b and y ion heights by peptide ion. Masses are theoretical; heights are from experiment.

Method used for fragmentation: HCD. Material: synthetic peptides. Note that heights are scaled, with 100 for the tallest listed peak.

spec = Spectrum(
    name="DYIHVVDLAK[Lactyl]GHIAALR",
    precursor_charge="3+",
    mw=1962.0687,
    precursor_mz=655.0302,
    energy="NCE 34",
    peak_list=[(1434.843,7,"y13"),(1335.774,29,"y12"),(1283.663,5,"b11"),(1236.706,20,"y11"),(1226.642,4,"b10"),(1121.679,14,"y10"),(1026.526,14,"b9"),(1008.595,38,"y9"),(955.488,14,"b8"),(937.558,49,"y8"),(842.996,4,"y15^2"),(842.404,22,"b7"),(786.454,32,"y14^2"),(737.442,100,"y7"),(727.377,11,"b6"),(717.925,34,"y13^2"),(710.865,8,"b12^2"),(680.420,30,"y6"),(668.391,54,"y12^2"),(628.309,29,"b5"),(618.857,24,"y11^2"),(561.343,26,"y10^2"),(543.361,53,"y5"),(529.241,53,"b4"),(504.801,20,"y9^2"),(469.283,19,"y8^2"),(430.277,64,"y4"),(392.182,5,"b3"),(369.224,12,"y7^2"),(364.192,3,"b6^2"),(359.240,13,"y3"),(340.714,17,"y6^2"),(288.203,7,"y2"),(279.098,45,"b2"),(175.119,42,"y1")]
)

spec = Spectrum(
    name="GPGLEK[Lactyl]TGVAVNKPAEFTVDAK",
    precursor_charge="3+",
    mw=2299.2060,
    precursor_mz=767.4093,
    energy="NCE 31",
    peak_list=[(1545.827,3,"y15"),(1318.700,4,"y12"),(1219.632,13,"y11"),(1195.632,1,"b12"),(1105.589,10,"y10"),(1081.589,11,"b11"),(1073.573,26,"y20^2"),(1045.062,5,"y19^2"),(1042.039,3,"b20^2"),(988.520,28,"y18^2"),(984.525,4,"b19^2"),(982.520,22,"b10"),(977.494,100,"y9"),(923.999,13,"y17^2"),(911.483,9,"b9"),(884.467,6,"b17^2"),(880.441,8,"y8"),(823.941,25,"y16^2"),(812.415,9,"b8"),(809.404,12,"y7"),(773.417,13,"y15^2"),(755.393,10,"b7"),(710.893,5,"b14^2"),(695.372,13,"y13^2"),(680.361,7,"y6"),(659.854,1,"y12^2"),(654.346,15,"b6"),(610.320,2,"y11^2"),(598.320,14,"b12^2"),(553.298,8,"y10^2"),(541.298,1,"b11^2"),(533.293,8,"y5"),(489.251,33,"y9^2"),(456.245,5,"b9^2"),(454.230,5,"b5"),(432.245,9,"y4"),(406.711,3,"b8^2"),(333.177,14,"y3"),(325.187,29,"b4"),(267.150,1,"y5^2"),(218.150,59,"y2"),(212.103,28,"b3"),(155.081,37,"b2"),(147.113,24,"y1")]
)

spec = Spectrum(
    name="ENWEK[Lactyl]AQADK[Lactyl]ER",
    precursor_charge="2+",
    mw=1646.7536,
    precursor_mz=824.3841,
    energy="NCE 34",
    peak_list=[(1404.675,10,"y10"),(1218.596,42,"y9"),(1089.553,67,"y8"),(889.437,100,"y7"),(818.400,49,"y6"),(690.342,33,"y5"),(619.305,16,"y4"),(504.278,22,"y3"),(430.172,7,"b3"),(244.093,25,"b2"),(175.119,33,"y1")]
)

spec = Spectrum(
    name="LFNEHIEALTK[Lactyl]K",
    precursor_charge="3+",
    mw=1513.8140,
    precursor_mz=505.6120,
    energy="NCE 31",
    peak_list=[(1168.600,2,"b10"),(1011.583,11,"y8"),(874.524,17,"y7"),(761.440,28,"y6"),(701.372,100,"y11^2"),(641.304,6,"b5"),(632.398,33,"y5"),(627.838,49,"y10^2"),(570.817,6,"y9^2"),(561.361,5,"y4"),(504.245,2,"b4"),(448.277,31,"y3"),(375.203,41,"b3"),(347.229,23,"y2"),(321.156,5,"b5^2"),(261.160,22,"b2"),(147.113,98,"y1")]
)

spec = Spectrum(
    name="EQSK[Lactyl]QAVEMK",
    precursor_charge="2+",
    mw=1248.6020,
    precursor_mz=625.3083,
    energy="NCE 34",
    peak_list=[(1120.567,1,"y9"),(992.508,100,"y8"),(905.476,31,"y7"),(843.421,1,"b7"),(744.352,2,"b6"),(705.360,70,"y6"),(673.315,1,"b5"),(577.301,88,"y5"),(545.257,1,"b4"),(506.264,48,"y4"),(496.758,4,"y8^2"),(486.735,1,"b8^2"),(453.242,6,"y7^2"),(407.196,55,"y3"),(353.184,1,"y6^2"),(345.140,3,"b3"),(289.154,2,"y5^2"),(278.153,90,"y2"),(258.108,20,"b2"),(147.113,65,"y1")]
)

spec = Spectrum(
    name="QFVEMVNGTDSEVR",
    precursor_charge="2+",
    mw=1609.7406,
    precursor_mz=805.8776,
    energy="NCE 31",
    peak_list=[(1482.689,2,"y13"),(1337.568,1,"b12"),(1335.621,45,"y12"),(1236.552,69,"y11"),(1107.510,46,"y10"),(976.469,64,"y9"),(877.401,100,"y8"),(848.397,1,"b7"),(763.358,54,"y7"),(741.848,1,"y13^2"),(734.354,3,"b6"),(706.337,9,"y6"),(668.314,2,"y12^2"),(635.286,6,"b5"),(618.780,2,"y11^2"),(605.289,16,"y5"),(504.245,9,"b4"),(490.262,32,"y4"),(488.738,2,"y9^2"),(403.230,1,"y3"),(375.203,37,"b3"),(276.134,47,"b2"),(274.187,34,"y2"),(175.119,43,"y1")]
)

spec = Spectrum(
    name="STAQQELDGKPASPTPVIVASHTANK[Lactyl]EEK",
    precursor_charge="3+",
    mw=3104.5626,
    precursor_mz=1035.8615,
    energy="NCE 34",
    peak_list=[(1594.844,43,"y14"),(1398.722,50,"y12"),(1313.633,28,"b13"),(1285.638,79,"y11"),(1231.150,20,"y23^2"),(1186.570,97,"y10"),(1117.095,26,"y21^2"),(1115.533,100,"y9"),(1028.501,52,"y8"),(1024.537,37,"y19^2"),(930.416,30,"b9"),(891.442,86,"y7"),(797.925,46,"y14^2"),(790.394,68,"y6"),(645.284,27,"b6"),(388.183,37,"b4"),(276.155,22,"y2"),(189.087,22,"b2"),(147.113,32,"y1")]
)

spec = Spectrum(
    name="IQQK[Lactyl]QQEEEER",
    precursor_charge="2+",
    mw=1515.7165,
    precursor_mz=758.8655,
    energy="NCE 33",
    peak_list=[(1403.640,3,"y10"),(1275.581,100,"y9"),(1147.523,73,"y8"),(947.406,71,"y7"),(819.348,44,"y6"),(702.323,2,"y10^2"),(698.383,2,"b5"),(691.289,29,"y5"),(638.294,6,"y9^2"),(574.265,4,"y8^2"),(570.325,9,"b4"),(562.247,23,"y4"),(433.204,18,"y3"),(370.208,17,"b3"),(304.162,24,"y2"),(242.150,47,"b2"),(175.119,20,"y1")]
)

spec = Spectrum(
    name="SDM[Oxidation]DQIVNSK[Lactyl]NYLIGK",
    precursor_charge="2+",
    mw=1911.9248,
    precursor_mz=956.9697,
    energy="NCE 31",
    peak_list=[(1483.637,10,"b12"),(1320.752,35,"y11"),(1207.668,56,"y10"),(1108.600,57,"y9"),(1006.415,5,"b9"),(994.557,26,"y8"),(907.525,17,"y7"),(855.406,21,"b14^2"),(805.340,10,"b7"),(706.271,35,"b6"),(593.366,19,"y5"),(593.187,82,"b5"),(465.129,27,"b4"),(430.302,49,"y4"),(350.102,43,"b3"),(317.218,90,"y3"),(204.134,99,"y2"),(203.066,5,"b2"),(147.113,100,"y1")]
)

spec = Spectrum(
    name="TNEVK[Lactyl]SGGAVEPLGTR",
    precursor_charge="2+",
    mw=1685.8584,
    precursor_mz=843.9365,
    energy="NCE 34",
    peak_list=[(1471.775,5,"y14"),(1342.733,14,"y13"),(1243.664,67,"y12"),(1043.548,100,"y11"),(956.516,45,"y10"),(899.495,16,"y9"),(842.473,8,"y8"),(771.436,12,"y7"),(672.367,15,"y6"),(644.325,4,"b5"),(622.336,2,"y12^2"),(543.325,42,"y5"),(444.209,10,"b4"),(345.140,52,"b3"),(333.188,6,"y3"),(216.098,30,"b2"),(175.119,11,"y1")]
)

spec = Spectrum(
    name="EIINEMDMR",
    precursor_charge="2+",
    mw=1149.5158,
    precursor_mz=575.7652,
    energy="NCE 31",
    peak_list=[(1021.481,1,"y8"),(908.396,70,"y7"),(845.371,1,"b7"),(795.312,100,"y6"),(730.344,1,"b6"),(681.269,30,"y5"),(599.304,2,"b5"),(552.227,32,"y4"),(470.261,3,"b4"),(421.186,15,"y3"),(398.160,1,"y6^2"),(356.218,9,"b3"),(306.159,77,"y2"),(243.134,59,"b2"),(175.119,44,"y1")]
)

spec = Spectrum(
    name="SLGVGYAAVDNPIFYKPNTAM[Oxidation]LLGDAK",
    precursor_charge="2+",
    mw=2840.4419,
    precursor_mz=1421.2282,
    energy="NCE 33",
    peak_list=[(1584.809,13,"y14"),(1437.741,15,"y13"),(1274.677,21,"y12"),(1146.582,100,"y11"),(935.487,10,"y9"),(763.402,12,"y7"),(719.374,21,"y13^2"),(719.372,21,"b8"),(648.335,14,"b7"),(616.366,31,"y6"),(577.298,14,"b6"),(503.282,39,"y5"),(414.235,11,"b5"),(390.198,69,"y4"),(357.213,10,"b4"),(333.177,12,"y3"),(258.145,59,"b3"),(218.150,63,"y2"),(201.123,36,"b2"),(147.113,19,"y1")]
)

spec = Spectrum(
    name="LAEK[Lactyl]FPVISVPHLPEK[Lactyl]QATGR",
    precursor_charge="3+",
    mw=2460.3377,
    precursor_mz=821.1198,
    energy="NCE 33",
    peak_list=[(1800.997,2,"y16"),(1604.875,3,"y14"),(1491.791,9,"y13"),(1404.759,4,"y12"),(1305.691,100,"y11"),(1208.638,7,"y10"),(1139.115,1,"y19^2"),(1071.579,14,"y9"),(974.536,12,"y17^2"),(965.538,1,"b16^2"),(958.495,59,"y8"),(901.002,29,"y16^2"),(861.442,1,"y7"),(857.477,1,"b7"),(852.476,4,"y15^2"),(802.941,6,"y14^2"),(746.399,4,"y13^2"),(732.400,4,"y6"),(702.883,3,"y12^2"),(661.356,3,"b5"),(653.349,30,"y11^2"),(604.823,3,"y10^2"),(532.284,1,"y5"),(514.287,11,"b4"),(479.751,2,"y8^2"),(404.225,3,"y4"),(314.171,5,"b3"),(232.140,1,"y2"),(185.128,15,"b2"),(175.119,7,"y1")]
)